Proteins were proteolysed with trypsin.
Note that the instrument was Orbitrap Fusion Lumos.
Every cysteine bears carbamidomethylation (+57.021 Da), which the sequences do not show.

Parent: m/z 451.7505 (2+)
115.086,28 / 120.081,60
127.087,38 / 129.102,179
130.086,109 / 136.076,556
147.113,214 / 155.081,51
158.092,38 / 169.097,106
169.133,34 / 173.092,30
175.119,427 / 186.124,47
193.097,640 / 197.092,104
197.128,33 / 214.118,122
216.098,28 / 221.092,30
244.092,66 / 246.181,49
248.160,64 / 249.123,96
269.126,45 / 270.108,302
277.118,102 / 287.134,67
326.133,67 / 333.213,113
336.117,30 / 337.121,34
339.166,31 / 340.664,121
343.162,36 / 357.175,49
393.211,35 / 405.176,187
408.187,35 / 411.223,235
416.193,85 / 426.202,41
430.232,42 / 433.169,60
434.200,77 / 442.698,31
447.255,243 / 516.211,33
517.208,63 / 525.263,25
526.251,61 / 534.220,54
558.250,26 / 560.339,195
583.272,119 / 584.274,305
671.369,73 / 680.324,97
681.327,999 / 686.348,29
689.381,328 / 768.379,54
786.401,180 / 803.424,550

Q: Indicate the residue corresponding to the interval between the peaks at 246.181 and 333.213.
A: Observed 87.032, residue mass 87.032, matched to serine (S).

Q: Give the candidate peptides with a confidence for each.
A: VNELNSVK - 0.99

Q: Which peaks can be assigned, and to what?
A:
147.113  y1+ +K
246.181  y2+ +V
333.213  y3+ +S
447.255  y4+ +N
560.339  y5+ +L
689.381  y6+ +E
803.424  y7+ +N
214.118  b2+ +VN
343.162  b3+ +E
129.102  y1-H2O+
130.086  y1-NH3+
430.232  y4-NH3+
671.369  y6-H2O+
786.401  y7-NH3+
393.211  y7-H2O++
197.092  b2-NH3+
326.133  b3-NH3+
186.124  a2+
339.166  internal NEL-H2O
357.175  internal NEL

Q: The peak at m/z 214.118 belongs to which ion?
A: The peak at m/z 214.118 is b2+: the first 2 residues (VN), charge 1+.

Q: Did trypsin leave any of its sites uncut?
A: Count: 0.

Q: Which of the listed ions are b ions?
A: b2 and b3.

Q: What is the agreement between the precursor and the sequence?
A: Error in ppm: -0.5 (calculated m/z 451.7507).